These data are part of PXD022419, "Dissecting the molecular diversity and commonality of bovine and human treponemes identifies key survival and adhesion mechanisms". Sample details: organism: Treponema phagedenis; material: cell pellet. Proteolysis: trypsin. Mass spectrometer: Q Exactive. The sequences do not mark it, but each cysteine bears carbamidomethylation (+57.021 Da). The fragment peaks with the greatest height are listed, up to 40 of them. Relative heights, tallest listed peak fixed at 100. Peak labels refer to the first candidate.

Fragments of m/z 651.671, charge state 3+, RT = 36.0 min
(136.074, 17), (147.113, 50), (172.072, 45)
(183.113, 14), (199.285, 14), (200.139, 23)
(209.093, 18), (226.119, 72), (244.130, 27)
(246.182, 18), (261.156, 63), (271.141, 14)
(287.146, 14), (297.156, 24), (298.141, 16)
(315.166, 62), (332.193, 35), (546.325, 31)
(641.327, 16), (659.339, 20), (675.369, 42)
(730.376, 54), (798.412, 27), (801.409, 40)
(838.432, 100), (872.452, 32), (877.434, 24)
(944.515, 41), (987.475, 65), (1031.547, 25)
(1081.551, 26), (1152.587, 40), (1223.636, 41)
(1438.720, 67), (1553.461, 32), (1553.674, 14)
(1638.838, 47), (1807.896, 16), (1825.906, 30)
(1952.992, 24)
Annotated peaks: 838.432 (y7), 1438.720 (y14), 987.475 (b11), 261.156 (y2), 315.166 (b3), 730.376 (b8), 147.113 (y1), 1638.838 (y16), 675.369 (y6), 1223.636 (y11), 1152.587 (y10), 801.409 (b9), 332.193 (y3), 872.452 (b10), 546.325 (y5), 244.130 (y2-NH3), 1081.551 (y9), 297.156 (b3-H2O), 1952.992 (precursor), 877.434 (y17(2+)), 200.139 (b2), 659.339 (b7), 136.074 (imm(Y)), 641.327 (b7-H2O), 298.141 (b3-NH3), 183.113 (b2-NH3)
Ranked matches:
1) KAN(+0.98)SLGSAAADKYETLANK (confidence 0.90)
Matched intensity: 73%; Bond coverage: 14 of 18; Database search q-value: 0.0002; Observed mass: 1951.991 Da